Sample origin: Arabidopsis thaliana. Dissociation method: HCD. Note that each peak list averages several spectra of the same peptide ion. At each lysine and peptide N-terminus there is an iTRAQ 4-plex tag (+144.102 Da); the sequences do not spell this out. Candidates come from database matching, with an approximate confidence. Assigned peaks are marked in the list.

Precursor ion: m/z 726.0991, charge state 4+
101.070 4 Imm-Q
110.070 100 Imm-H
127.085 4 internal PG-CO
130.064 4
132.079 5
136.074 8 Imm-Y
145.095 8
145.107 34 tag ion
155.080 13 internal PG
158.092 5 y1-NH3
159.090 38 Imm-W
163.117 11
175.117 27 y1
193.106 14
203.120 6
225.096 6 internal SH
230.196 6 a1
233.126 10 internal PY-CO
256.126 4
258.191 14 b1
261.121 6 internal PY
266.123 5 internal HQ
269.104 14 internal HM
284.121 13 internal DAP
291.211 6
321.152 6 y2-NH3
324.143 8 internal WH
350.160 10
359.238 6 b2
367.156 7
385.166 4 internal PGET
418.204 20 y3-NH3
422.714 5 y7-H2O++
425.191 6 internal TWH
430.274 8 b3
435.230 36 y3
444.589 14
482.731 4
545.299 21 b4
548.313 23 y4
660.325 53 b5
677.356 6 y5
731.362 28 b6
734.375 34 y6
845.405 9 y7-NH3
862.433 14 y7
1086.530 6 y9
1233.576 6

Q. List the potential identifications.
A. ITADDAPGETWHMVFSHQGEIPYR (99%)

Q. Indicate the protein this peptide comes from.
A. Ferredoxin--NADP reductase, leaf isozyme 2, chloroplastic (LFNR2, Q8W493), residues 103 to 126.

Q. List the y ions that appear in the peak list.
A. y1, y3, y4, y5, y6, y7 and y9.

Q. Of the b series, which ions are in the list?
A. b1, b2, b3, b4, b5 and b6.